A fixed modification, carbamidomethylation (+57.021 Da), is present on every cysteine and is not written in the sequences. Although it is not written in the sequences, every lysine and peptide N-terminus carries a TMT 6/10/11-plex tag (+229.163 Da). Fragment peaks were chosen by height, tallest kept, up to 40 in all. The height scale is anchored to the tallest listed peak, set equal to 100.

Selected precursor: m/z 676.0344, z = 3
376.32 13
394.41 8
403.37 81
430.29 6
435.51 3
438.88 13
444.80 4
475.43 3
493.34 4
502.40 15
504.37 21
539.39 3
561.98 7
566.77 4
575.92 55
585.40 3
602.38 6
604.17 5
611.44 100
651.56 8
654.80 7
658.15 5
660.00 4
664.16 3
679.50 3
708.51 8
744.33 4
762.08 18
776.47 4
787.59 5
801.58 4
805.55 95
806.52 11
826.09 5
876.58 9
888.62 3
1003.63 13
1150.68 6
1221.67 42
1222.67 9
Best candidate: AVGQMATDFAPGFQK
Match confidence: 0.99
PTMs: only the fixed ones | Elemental formula: C86[13C]8H146N20[15N]2O25S | Precursor mass error: +2.7 ppm | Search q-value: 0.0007 | From protein: Importin-5 (IPO5, O00410) | Position in protein: 422-436 | Neutral mass: 2025.081 Da | Peptide ends: one end was not made by the enzyme
Matched peaks: {"y_1": 376.32, "b_6++ or y_5-H2O++": 394.41, "y_5++": 403.37, "y_6++": 438.88, "b_7++": 444.80, "b_8-H2O++": 493.34, "b_8++": 502.40, "y_2": 504.37, "b_9++": 575.92, "b_4": 585.40, "b_10-H2O++": 602.38, "b_10++": 611.44, "y_3": 651.56, "b_11++": 660.00, "b_12-H2O++": 679.50, "y_4": 708.51, "b_13++": 762.08, "y_12-H2O++": 776.47, "y_5": 805.55, "y_5 M+1": 806.52, "b_14++": 826.09, "y_6": 876.58, "b_7": 888.62, "b_8": 1003.63, "b_9": 1150.68, "b_10": 1221.67, "b_10 M+1": 1222.67}

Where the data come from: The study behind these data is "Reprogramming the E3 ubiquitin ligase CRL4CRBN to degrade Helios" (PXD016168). Species of origin: Homo sapiens. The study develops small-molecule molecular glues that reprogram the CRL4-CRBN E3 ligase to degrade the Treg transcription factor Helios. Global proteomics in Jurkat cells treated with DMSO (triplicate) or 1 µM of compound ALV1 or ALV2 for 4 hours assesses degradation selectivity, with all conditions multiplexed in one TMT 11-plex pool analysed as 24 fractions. Conditions of this sample: run type: fraction series; strain: Jurkat; material: cells; health: T-cell acute lymphoblastic leukemia cell line; time: 4 hours; tmt channels: vehicle (DMSO) x3, ALV1 1 µM, ALV2 1 µM; fraction: 14. Protease: trypsin. Note that the data were acquired on Orbitrap Fusion Lumos with CID fragmentation. Expect fragment mass errors of up to 0.5 m/z.